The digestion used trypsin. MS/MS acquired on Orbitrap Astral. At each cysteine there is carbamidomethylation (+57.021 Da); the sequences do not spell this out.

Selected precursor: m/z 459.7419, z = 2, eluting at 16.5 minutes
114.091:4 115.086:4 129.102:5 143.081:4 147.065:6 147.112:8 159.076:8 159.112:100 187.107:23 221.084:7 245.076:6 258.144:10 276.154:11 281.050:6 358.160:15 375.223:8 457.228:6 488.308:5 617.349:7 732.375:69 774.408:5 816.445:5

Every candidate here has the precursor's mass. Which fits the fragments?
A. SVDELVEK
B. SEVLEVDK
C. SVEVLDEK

Choice A (SVDELVEK). Tally of matched b and y ions: 7 for A, 1 for B and 4 for C.

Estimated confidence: secure
Fragment ions: 129.102 = y1-18, 147.112 = y1, 159.112 = a2, 187.107 = b2, 245.076 = DE internal, 258.144 = y2-18, 276.154 = y2, 358.160 = DEL internal, 375.223 = y3, 457.228 = VDEL internal, 488.308 = y4, 617.349 = y5, 732.375 = y6